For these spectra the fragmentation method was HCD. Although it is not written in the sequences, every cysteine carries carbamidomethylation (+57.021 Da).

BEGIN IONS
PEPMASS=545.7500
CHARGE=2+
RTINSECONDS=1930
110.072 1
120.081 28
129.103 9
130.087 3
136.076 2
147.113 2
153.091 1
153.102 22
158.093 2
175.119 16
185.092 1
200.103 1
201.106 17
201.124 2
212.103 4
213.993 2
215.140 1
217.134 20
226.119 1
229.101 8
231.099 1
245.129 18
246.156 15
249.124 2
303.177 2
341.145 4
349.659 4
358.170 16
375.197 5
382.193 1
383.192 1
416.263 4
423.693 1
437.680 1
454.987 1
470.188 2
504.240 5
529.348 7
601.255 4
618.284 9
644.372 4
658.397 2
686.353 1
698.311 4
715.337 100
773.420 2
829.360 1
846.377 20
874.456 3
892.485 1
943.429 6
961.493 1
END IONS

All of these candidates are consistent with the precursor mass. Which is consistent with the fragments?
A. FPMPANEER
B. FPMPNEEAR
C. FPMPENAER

Candidate B, FPMPNEEAR.

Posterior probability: 90%
Marked peaks: imm. F at 120.081; y1-NH3 at 158.093; y1 at 175.119; internal-PM-CO at 201.106; internal-PN at 212.103; a2 at 217.134; internal-PM at 229.101; b2 at 245.129; y2 at 246.156; internal-PNE at 341.145; y6-NH3++ at 349.659; y6++ at 358.170; y3 at 375.197; y7++ at 423.693; internal-PNEE at 470.188; y4 at 504.240; y5-NH3 at 601.255; y5 at 618.284; y6-NH3 at 698.311; y6 at 715.337; y7 at 846.377; y8 at 943.429